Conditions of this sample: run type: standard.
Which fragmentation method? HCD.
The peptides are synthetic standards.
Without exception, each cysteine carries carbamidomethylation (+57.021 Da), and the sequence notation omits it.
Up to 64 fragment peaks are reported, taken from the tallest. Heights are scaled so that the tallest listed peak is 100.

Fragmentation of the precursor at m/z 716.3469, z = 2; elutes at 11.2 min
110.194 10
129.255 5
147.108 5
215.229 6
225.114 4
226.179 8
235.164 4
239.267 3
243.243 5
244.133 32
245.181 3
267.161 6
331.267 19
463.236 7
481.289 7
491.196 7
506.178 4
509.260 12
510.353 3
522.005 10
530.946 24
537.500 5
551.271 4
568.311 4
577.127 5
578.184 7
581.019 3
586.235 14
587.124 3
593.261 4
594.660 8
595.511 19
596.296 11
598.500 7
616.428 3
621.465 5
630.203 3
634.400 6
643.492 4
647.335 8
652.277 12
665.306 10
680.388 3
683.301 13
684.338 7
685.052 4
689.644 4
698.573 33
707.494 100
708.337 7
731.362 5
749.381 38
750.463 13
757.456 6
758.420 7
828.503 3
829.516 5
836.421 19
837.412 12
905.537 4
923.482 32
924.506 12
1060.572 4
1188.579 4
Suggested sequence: EIEHSSPPSHSPK, probability 60%
Assignments:
ion	m/z
b6	683.301
y7	749.381
y8	836.421